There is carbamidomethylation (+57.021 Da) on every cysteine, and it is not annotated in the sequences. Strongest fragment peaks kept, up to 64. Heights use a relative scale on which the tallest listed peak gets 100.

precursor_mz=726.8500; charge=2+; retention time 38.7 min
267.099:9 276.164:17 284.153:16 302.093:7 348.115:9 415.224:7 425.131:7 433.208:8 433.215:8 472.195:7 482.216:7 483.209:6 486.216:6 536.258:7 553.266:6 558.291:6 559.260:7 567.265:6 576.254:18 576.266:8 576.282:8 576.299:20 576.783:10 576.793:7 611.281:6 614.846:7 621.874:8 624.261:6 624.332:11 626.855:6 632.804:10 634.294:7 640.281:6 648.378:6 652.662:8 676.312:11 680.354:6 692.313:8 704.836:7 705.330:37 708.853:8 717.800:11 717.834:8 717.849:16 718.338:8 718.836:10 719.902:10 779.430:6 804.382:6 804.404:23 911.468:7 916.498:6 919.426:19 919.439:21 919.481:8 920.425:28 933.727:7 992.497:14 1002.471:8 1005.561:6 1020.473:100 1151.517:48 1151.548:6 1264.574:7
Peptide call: TSIMTDVEHYTR
Match confidence: 0.99
Precursor mass error: +9.6 ppm
Bonds covered: 9 of 11
Protein: Actin, cytoplasmic 2 (NEF87_003313, A0ABY6HUK8)
Protein positions: 42-53
Species: Candidatus Lokiarchaeum
Stretches of unproven order: H9-Y10, T11-R12
Matched peaks: 276.164 (y2); 433.208 (b4); 559.260 (y4-NH3); 567.265 (y9-H2O++); 576.266 (y9++); 576.282 (y4); 632.804 (y10++); 676.312 (y11++); 705.330 (y5); 717.834 (precursor-H2O++); 718.338 (precursor-NH3++); 718.836 (precursor-NH3++ isotope); 804.404 (y6); 919.426 (y7); 1002.471 (y8-H2O); 1020.473 (y8); 1151.517 (y9); 1264.574 (y10)

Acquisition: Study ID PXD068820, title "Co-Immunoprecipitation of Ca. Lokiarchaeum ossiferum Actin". This sample is of Candidatus Lokiarchaeum ossiferum origin. Sample details: material: formaldehyde-crosslinked cell lysate; treatment: anti-Lokiactin antibody pull-down; extract: immunoprecipitation, on-bead digest. The proteins underwent trypsin digestion. The instrument in this experiment was timsTOF HT.